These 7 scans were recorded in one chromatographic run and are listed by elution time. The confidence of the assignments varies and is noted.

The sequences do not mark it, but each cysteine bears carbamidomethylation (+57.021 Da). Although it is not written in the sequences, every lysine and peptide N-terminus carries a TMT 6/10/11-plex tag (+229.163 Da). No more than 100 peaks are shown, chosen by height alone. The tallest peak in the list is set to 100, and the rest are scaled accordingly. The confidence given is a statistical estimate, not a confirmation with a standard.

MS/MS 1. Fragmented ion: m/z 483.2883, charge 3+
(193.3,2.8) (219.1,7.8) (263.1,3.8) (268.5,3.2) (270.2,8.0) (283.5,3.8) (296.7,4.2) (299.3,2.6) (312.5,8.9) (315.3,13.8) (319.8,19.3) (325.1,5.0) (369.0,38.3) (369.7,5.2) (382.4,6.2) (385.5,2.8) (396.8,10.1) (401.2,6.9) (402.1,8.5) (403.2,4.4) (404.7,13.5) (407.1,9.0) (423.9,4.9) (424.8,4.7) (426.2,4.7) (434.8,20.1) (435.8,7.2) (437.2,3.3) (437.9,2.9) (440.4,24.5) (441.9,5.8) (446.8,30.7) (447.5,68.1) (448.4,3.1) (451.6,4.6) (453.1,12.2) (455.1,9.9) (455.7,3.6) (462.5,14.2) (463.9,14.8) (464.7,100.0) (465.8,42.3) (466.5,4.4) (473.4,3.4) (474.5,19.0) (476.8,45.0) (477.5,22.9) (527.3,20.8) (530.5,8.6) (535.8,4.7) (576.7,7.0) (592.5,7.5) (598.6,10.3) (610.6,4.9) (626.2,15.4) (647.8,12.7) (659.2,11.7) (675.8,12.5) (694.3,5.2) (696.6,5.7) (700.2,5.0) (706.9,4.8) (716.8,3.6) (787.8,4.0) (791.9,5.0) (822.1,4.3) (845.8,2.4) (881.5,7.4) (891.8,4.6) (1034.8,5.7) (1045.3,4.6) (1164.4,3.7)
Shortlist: unidentified

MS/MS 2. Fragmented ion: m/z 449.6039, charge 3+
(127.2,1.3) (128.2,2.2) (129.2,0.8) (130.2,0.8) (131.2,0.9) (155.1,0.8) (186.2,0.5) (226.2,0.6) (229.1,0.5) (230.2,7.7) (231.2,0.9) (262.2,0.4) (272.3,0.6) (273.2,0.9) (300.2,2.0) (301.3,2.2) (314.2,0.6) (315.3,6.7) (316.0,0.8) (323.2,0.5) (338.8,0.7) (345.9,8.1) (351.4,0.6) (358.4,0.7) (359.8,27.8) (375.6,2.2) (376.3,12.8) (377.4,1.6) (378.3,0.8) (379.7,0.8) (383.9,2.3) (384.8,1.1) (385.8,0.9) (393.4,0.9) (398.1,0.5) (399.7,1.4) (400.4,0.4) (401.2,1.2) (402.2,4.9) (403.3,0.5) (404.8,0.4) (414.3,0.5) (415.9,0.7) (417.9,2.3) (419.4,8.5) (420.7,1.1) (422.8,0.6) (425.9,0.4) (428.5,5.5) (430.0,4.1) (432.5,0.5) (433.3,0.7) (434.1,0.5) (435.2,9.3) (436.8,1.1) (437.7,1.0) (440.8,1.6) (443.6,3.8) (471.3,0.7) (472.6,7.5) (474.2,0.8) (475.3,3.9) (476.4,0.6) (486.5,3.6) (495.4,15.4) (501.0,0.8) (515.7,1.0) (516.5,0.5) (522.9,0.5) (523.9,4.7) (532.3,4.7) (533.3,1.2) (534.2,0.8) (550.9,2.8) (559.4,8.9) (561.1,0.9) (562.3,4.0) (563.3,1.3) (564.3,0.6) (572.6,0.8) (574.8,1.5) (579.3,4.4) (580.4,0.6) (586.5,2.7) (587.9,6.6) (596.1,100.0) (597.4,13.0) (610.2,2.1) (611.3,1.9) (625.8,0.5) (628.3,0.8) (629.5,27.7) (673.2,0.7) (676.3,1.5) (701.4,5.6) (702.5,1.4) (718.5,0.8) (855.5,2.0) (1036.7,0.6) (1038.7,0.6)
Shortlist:
1. ATCRPGVK (confidence 0.98)
Annotated peaks:
376.3	y(1)
475.3	y(2)
532.3	y(3)
629.5	y(4)
315.3	y(4)++
523.9	y(7)++
301.3	b(1)
402.2	b(2)
562.3	b(3)
359.8	b(4)++
486.5	b(7)++
701.4	b(4)-NH3
443.6	precursor-H2O+++
377.4	y(1) 13C
403.3	b(2) 13C
476.4	y(2) 13C
533.3	y(3) 13C
563.3	b(3) 13C
702.5	b(4)-NH3 13C

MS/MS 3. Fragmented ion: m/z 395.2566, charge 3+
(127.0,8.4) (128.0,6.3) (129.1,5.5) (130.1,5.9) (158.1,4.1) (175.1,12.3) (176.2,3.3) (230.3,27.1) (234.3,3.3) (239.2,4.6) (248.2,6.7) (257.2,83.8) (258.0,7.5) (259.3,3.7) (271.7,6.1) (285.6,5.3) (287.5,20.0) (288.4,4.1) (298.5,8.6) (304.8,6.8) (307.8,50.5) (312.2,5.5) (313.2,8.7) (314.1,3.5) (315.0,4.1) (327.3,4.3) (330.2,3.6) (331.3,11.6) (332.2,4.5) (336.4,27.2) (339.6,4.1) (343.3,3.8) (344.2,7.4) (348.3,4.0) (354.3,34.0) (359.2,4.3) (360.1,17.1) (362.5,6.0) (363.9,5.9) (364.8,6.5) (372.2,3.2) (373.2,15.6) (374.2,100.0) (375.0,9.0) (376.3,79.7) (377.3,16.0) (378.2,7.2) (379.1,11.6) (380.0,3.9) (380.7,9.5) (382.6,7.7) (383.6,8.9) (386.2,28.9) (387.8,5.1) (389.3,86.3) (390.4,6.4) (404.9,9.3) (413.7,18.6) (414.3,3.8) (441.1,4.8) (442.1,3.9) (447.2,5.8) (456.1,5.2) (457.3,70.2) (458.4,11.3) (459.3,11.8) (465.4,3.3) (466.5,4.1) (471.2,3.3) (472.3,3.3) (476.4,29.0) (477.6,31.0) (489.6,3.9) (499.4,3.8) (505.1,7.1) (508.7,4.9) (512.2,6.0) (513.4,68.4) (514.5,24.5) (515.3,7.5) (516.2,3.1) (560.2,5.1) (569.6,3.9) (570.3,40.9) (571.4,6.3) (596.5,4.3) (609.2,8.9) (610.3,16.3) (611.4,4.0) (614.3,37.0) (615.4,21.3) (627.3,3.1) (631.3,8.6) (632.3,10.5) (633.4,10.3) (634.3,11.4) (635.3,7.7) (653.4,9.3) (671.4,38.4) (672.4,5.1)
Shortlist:
1. LIASGHK (confidence 0.35)
2. none of these (confidence 0.65)
Annotated peaks:
376.3	y(1)
513.4	y(2)
257.2	y(2)++
570.3	y(3)
343.3	b(1)
614.3	b(4)
307.8	b(4)++
671.4	b(5)
336.4	b(5)++
404.9	b(6)++
653.4	b(5)-H2O
499.4	a(3)
389.3	precursor-H2O+++
377.3	y(1) 13C
514.5	y(2) 13C
571.4	y(3) 13C
672.4	b(5) 13C

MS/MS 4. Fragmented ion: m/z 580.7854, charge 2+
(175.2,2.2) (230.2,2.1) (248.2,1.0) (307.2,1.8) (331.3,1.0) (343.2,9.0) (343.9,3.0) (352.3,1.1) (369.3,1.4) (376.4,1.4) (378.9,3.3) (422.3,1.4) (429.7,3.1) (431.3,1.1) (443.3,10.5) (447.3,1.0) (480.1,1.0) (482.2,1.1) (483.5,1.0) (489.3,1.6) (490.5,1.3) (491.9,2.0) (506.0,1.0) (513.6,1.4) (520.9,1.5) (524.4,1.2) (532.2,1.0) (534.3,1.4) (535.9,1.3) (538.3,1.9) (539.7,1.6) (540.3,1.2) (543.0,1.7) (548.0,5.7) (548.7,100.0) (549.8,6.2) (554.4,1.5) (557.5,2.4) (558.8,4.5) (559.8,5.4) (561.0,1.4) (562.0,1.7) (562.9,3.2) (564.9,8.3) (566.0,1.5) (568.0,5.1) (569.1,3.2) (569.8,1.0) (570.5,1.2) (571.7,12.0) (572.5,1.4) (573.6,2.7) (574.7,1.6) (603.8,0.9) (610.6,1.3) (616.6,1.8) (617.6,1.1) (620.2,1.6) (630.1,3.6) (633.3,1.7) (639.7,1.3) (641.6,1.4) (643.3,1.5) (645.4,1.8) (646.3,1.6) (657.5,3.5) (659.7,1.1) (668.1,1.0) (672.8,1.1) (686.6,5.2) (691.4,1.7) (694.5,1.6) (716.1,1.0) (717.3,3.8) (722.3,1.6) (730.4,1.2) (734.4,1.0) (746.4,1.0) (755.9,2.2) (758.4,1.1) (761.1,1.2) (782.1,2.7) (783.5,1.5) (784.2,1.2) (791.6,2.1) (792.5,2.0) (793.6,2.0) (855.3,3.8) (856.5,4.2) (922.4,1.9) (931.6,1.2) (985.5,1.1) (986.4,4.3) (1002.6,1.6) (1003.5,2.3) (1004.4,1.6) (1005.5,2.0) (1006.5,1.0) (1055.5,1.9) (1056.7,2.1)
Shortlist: none found

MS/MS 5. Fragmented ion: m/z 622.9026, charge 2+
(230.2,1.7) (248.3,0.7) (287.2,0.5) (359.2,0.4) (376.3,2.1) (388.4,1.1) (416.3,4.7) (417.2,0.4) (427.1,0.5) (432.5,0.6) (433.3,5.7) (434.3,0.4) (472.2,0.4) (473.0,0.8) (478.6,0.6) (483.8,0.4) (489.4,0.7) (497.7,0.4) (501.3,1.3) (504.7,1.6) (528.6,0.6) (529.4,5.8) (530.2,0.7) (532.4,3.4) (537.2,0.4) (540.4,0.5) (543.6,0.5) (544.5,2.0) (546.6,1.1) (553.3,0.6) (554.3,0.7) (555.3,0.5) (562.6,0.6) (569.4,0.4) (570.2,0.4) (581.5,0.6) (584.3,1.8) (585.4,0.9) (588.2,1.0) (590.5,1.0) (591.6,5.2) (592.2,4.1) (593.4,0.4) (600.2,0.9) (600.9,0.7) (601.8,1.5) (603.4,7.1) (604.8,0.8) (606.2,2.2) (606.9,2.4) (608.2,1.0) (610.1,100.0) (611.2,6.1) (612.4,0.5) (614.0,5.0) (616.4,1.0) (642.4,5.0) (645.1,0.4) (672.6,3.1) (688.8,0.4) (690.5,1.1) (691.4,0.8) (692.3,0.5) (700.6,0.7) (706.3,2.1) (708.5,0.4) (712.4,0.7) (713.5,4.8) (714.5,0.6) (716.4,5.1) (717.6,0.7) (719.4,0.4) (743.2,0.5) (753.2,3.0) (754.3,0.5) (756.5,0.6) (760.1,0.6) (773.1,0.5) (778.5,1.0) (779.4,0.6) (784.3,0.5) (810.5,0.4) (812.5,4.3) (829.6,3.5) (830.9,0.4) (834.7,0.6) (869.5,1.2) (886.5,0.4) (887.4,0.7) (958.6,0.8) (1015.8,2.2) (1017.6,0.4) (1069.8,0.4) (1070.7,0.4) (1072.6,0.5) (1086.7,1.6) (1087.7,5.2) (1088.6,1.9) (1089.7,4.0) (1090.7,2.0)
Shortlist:
1. EVAALVGK (confidence 0.50)
2. EVALAVGK (confidence 0.05)
3. none of these (confidence 0.45)
Annotated peaks, taking the likeliest candidate:
376.3	y(1)
433.3	y(2)
532.4	y(3)
716.4	y(5)
529.4	b(3)
713.5	b(5)
812.5	b(6)
416.3	y(2)-NH3
614.0	precursor-H2O++
417.2	y(2)-NH3 13C
434.3	y(2) 13C
530.2	b(3) 13C
714.5	b(5) 13C
717.6	y(5) 13C

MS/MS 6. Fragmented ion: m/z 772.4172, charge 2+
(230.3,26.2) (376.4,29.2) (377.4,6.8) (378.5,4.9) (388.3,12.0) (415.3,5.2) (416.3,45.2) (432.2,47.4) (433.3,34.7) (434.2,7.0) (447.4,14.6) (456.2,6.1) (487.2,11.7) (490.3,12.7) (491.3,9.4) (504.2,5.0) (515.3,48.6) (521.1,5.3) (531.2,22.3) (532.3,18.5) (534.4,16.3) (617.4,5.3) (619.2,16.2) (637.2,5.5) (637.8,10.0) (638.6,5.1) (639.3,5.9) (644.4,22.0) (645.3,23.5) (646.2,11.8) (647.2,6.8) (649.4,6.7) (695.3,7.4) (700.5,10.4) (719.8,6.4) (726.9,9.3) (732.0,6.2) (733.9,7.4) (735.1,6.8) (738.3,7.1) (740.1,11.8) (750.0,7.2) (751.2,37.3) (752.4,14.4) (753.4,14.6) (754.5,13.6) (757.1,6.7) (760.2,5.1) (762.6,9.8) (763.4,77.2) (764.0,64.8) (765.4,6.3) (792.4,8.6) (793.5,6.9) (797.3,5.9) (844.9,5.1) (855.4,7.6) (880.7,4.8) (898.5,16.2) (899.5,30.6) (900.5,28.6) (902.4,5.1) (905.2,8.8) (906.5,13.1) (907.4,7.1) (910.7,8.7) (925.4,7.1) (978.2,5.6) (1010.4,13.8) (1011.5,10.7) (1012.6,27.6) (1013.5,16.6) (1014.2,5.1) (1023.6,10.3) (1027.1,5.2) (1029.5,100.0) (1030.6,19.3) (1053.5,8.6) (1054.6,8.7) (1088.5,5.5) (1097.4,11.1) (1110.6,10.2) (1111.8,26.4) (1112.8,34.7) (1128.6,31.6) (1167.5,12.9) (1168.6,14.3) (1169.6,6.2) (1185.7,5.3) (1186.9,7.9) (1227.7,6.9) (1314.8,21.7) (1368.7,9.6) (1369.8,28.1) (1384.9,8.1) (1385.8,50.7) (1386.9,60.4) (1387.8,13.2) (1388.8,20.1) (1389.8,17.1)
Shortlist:
1. WVPQGLLCADR (confidence 0.85)
2. none of these (confidence 0.15)
Annotated peaks:
1029.5	y(9)
1128.6	y(10)
416.3	b(1)
910.7	b(6)
1023.6	b(7)
1369.8	b(10)
504.2	y(4)-NH3
617.4	y(5)-NH3
1012.6	y(9)-NH3
388.3	a(1)
515.3	b(2) or y(9)++
763.4	precursor-H2O++
1013.5	y(9)-NH3 13C
1030.6	y(9) 13C

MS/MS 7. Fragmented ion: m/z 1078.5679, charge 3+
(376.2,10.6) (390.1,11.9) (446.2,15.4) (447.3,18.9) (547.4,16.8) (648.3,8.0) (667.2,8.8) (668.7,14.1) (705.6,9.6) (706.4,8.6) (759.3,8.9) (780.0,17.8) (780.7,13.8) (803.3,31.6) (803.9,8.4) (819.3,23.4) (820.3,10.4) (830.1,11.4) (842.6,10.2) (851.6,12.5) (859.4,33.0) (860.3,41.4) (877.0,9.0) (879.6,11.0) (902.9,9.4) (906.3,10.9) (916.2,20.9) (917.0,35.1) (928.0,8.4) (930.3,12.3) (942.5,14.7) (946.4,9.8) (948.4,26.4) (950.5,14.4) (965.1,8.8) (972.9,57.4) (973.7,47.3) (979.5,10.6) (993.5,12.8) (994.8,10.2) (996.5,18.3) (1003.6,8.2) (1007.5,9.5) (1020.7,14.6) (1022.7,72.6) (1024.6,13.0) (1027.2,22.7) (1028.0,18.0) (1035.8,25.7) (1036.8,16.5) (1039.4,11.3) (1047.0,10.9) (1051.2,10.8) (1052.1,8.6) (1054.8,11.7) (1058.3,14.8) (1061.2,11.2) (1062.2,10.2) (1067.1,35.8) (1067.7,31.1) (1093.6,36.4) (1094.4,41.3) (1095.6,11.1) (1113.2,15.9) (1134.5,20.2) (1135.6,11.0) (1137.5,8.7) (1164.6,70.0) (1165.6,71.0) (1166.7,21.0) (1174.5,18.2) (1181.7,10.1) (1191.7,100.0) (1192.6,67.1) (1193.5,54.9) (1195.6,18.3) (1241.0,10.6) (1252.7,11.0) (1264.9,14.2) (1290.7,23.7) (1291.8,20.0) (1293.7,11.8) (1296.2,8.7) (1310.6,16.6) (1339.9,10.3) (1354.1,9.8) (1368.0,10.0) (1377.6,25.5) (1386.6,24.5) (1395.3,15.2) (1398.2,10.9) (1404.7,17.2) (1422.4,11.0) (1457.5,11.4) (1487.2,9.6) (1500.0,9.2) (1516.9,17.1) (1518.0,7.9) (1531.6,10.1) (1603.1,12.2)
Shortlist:
1. CPGTALTYAPSQQLLLVGWENGTTSALR (confidence 0.99)
Annotated peaks:
446.2	y(4)
547.4	y(5)
648.3	y(6)
819.3	y(8)
948.4	y(9)
1134.5	y(10)
1191.7	y(11)
1290.7	y(12)
1516.9	y(14)
879.6	y(16)++
1035.8	y(19)++
390.1	b(1)
1093.6	b(8)
1164.6	b(9)
859.4	b(14)++
916.2	b(15)++
972.9	b(16)++
1293.7	b(22)++
820.3	y(8) 13C
1135.6	y(10) 13C
1192.6	y(11) 13C
1291.8	y(12) 13C
1518.0	y(14) 13C

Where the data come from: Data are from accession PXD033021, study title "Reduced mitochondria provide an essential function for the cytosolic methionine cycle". Biological source: Paratrimastix pyriformis. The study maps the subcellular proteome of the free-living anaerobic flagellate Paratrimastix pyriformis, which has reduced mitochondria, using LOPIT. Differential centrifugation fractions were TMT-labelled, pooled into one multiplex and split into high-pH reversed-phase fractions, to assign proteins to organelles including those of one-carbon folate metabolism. Sample details: material: cells; tmt channels: differential centrifugation subcellular fractions (LOPIT). Proteins were digested with trypsin. Acquisition details: instrument Orbitrap Fusion, fragmentation CID. Fragments were measured at unit resolution, so match them within 0.5 m/z.